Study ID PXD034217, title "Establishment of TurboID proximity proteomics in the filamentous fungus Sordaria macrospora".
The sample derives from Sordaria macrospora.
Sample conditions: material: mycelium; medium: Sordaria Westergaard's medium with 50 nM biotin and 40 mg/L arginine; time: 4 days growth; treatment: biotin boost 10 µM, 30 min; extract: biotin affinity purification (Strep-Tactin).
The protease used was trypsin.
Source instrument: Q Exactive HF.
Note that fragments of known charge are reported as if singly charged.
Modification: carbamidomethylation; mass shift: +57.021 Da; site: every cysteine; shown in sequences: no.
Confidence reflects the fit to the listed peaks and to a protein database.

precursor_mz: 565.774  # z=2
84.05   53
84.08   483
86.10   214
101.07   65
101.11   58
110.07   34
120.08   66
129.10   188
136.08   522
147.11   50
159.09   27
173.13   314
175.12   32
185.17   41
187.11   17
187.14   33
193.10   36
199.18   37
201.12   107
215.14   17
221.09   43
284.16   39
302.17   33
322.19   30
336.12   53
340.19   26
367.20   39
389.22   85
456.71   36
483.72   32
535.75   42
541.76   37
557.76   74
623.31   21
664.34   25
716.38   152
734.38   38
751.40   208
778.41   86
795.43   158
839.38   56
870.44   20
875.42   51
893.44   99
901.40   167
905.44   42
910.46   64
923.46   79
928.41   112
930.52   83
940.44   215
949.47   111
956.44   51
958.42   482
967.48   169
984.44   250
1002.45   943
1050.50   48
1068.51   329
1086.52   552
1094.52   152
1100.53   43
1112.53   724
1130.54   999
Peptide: no peptide assigned
Neutral mass: 1129.533 Da